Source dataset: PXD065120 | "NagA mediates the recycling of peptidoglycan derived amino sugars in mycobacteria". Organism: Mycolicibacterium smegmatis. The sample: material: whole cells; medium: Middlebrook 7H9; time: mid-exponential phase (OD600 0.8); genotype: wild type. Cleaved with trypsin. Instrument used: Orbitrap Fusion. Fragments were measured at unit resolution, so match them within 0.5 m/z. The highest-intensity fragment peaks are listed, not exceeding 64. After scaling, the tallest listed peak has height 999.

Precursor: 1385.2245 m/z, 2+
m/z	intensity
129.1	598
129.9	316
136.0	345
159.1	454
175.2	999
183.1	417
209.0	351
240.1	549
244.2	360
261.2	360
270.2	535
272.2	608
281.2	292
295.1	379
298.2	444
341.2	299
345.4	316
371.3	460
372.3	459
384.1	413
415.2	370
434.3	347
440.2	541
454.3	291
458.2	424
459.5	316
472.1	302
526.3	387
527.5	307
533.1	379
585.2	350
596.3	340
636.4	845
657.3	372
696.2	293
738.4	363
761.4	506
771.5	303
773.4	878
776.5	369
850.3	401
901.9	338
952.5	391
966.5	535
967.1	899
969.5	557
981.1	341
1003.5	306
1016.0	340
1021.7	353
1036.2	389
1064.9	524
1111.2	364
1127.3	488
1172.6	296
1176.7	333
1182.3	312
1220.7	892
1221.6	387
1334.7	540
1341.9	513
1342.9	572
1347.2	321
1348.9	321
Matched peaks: 175.2 -> y1; 272.2 -> y2; 371.3 -> y3; 458.2 -> y4; 1220.7 -> y12; 1334.7 -> y13; 415.2 -> b4; 1003.5 -> b10-H2O or y20^2+
Suggested sequence: LTAEDFSGVTISLTNPGTLGTVHSVPR
Match confidence: fairly confident
Elemental formula: C121H197N33O41; Theoretical neutral mass: 2768.4345 Da; Error: -0.0 ppm; Matched intensity: 16%; Bonds covered: 7 of 26; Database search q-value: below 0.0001; Neutral mass: 2768.434 Da; Residues whose order the peaks leave open: L1-E4, D5-T14, P16-H23